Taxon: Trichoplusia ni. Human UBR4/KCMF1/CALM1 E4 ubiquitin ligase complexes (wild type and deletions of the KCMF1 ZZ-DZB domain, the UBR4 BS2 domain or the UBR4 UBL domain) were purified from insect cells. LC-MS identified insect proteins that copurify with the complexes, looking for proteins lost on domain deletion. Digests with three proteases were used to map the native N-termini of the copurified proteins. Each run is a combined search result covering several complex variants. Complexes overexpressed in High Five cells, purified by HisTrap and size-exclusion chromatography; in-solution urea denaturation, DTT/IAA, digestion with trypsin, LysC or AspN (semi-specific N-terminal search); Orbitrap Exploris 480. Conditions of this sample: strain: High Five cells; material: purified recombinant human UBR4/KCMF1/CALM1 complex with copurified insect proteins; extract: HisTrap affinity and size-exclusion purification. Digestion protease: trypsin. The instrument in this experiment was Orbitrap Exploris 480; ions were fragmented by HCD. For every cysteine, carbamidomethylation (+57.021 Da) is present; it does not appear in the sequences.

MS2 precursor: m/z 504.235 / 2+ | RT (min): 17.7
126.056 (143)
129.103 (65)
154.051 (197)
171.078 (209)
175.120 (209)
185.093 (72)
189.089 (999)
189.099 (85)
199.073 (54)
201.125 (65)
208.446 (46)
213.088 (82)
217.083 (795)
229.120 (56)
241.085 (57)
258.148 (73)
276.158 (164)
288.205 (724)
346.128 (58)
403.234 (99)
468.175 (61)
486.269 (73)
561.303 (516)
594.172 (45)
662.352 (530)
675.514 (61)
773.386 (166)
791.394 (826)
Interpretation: SEETGTDLR
Confidence in the match: very strong, 99%
Next best: n/a
PTMs: none
Share of listed intensity explained: 79%
Backbone bonds with an ion: 6 of 8
Species: Trichoplusia ni
Precursor neutral mass: 1006.455 Da
Peak annotations: 175.120 = y1 +R | 288.205 = y2 +L | 403.234 = y3 +D | 561.303 = y5 +GT | 662.352 = y6 +T | 791.394 = y7 +E | 217.083 = b2 +SE | 346.128 = b3 +E | 486.269 = y4-H2O | 773.386 = y7-H2O | 199.073 = b2-H2O | 189.089 = a2 | 201.125 = int DL-CO | 229.120 = int DL